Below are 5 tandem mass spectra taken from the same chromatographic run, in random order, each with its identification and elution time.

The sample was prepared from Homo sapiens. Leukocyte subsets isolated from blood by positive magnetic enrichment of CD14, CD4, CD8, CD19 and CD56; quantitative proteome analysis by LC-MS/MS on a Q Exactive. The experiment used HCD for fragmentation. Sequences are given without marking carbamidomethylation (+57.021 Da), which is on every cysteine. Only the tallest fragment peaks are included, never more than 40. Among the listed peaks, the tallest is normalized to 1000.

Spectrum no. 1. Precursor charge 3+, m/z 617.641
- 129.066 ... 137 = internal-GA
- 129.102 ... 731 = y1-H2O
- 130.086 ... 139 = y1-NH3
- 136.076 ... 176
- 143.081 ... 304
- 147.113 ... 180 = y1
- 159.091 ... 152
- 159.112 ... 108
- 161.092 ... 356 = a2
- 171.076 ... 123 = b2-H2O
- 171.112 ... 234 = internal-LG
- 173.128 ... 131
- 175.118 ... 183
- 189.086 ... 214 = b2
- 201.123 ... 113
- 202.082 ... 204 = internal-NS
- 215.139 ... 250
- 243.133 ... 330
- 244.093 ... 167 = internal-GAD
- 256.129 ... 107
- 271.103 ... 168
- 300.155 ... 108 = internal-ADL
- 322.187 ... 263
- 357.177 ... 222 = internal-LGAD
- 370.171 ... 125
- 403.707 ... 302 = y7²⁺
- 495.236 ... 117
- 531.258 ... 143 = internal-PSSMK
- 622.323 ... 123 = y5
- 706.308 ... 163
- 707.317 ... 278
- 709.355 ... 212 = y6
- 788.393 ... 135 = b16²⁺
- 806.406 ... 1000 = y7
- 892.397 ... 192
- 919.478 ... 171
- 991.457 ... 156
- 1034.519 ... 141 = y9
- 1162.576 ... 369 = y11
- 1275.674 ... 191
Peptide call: STNSSVLGADLPSSMKEK, probability 0.99
RT: 39.4 min

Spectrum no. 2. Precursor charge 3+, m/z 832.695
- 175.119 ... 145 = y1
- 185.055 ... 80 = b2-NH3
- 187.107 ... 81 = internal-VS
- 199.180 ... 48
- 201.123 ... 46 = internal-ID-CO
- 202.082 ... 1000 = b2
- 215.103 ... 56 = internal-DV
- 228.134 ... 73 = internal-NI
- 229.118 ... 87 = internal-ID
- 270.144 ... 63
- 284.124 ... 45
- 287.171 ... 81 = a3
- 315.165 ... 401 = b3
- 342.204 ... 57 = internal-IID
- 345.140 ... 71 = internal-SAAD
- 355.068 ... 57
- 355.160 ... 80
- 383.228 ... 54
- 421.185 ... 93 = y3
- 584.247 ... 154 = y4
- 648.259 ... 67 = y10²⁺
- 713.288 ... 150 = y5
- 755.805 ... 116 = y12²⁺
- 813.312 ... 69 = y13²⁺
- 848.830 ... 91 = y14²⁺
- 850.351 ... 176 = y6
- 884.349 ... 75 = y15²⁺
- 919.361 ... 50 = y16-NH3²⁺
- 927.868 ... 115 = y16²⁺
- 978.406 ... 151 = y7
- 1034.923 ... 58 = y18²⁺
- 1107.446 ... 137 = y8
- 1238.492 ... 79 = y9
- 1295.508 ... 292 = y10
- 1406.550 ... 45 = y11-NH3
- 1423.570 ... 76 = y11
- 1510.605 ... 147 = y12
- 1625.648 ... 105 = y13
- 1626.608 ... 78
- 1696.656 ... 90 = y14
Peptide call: SNIIDVSAADSQGMEQHEYMDR, probability 0.99
RT: 52.8 min

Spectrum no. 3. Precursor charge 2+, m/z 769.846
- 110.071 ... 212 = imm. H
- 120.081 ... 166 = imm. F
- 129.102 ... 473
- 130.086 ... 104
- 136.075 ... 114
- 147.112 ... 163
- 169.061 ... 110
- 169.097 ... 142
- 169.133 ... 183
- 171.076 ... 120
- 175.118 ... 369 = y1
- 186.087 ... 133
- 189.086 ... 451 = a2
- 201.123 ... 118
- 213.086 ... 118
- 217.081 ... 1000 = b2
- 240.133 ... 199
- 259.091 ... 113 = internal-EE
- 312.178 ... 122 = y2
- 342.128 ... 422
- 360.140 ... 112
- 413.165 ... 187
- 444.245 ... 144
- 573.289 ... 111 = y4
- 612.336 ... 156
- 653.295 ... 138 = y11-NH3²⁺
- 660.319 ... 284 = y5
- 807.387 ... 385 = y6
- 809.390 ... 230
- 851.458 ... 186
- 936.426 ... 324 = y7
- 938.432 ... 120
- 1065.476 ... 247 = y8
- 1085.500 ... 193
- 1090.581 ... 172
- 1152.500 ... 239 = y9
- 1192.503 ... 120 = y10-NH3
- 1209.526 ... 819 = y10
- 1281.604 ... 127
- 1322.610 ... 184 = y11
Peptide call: SEIGSEEFSNFHR, probability 0.99
RT: 37.3 min

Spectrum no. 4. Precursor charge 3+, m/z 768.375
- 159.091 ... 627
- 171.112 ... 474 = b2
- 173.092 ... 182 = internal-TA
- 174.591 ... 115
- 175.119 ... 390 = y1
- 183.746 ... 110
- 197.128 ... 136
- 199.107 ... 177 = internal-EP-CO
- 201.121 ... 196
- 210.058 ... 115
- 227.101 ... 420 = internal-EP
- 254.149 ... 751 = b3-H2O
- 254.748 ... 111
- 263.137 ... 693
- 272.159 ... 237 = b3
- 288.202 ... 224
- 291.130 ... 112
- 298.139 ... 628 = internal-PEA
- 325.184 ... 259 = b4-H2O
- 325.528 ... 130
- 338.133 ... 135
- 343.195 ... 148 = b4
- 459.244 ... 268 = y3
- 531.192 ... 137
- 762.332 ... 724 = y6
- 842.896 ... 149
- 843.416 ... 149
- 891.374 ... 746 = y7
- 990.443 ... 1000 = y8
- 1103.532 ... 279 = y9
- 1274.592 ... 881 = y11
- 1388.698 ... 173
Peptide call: GLTAFEPEALGNLVEGMDFHR, probability 0.99
RT: 95.7 min

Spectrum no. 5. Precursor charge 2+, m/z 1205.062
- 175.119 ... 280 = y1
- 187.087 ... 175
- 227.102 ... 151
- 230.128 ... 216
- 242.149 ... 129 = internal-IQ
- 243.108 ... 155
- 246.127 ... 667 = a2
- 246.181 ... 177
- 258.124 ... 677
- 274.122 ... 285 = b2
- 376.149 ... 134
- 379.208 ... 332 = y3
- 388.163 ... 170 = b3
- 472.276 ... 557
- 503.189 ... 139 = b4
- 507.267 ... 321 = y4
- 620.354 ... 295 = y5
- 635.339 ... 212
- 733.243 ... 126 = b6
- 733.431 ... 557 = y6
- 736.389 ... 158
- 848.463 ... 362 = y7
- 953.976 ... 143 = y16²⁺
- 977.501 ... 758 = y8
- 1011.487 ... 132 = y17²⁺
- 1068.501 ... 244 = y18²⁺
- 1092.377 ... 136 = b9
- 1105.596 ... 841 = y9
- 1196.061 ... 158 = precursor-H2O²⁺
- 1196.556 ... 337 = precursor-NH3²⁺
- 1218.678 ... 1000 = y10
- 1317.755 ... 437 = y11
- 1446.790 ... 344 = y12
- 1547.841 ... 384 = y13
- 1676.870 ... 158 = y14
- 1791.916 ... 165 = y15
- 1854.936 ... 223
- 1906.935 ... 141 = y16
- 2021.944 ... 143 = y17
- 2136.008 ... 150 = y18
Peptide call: CLNDDDETEVLKEDIIQGFR, probability 0.99
RT: 80.9 min